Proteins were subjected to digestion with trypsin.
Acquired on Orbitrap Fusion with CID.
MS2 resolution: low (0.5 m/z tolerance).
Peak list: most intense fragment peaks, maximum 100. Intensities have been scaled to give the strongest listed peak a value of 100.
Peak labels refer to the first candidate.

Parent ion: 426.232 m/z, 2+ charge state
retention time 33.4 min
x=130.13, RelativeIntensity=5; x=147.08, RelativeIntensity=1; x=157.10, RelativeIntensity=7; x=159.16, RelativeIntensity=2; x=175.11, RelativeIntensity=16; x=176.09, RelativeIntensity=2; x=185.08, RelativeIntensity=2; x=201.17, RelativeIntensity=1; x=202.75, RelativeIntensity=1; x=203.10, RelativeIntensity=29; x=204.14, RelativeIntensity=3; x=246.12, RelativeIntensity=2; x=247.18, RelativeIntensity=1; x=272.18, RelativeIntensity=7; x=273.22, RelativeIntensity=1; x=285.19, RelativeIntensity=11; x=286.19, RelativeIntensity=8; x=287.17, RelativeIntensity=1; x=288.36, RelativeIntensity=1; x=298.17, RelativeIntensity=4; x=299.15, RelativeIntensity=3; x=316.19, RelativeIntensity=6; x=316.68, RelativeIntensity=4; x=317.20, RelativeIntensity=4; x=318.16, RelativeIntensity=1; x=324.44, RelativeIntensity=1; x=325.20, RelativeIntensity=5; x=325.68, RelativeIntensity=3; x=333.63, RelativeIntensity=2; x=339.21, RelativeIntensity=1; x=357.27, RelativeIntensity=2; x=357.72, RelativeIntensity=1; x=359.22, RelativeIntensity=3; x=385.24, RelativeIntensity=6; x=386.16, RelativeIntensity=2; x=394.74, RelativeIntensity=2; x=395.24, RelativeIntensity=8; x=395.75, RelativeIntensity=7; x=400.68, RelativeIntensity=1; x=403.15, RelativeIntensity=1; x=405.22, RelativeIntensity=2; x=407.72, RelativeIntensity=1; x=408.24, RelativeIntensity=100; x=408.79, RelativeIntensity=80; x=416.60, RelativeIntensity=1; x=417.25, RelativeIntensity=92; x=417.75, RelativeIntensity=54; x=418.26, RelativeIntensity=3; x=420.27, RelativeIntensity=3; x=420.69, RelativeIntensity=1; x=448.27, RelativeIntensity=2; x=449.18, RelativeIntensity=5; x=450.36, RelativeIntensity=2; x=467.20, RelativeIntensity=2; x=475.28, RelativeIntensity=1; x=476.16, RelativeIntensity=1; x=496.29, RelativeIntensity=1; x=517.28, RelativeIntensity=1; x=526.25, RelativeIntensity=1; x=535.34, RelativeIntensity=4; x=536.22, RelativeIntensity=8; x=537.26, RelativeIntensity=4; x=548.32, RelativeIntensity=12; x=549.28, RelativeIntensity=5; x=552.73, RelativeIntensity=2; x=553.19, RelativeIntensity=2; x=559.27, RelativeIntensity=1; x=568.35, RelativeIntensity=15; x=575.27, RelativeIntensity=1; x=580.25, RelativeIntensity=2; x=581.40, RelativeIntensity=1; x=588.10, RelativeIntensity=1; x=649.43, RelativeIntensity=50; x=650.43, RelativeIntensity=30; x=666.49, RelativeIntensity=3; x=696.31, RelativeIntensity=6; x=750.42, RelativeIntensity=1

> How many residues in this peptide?
7 residues.

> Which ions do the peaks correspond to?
{"y1-H2O": 157.10, "y1 or a2": 175.11, "b2": 203.10, "y2": 272.18, "y5^2": 325.20, "y3": 385.24, "y3 13C": 386.16, "precursor-H2O^2": 417.25, "b4-H2O": 449.18, "y4": 548.32, "y4 13C": 549.28, "y5": 649.43}

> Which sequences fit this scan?
#1 TTTYIPR (secure, 99%)

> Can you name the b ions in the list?
b2.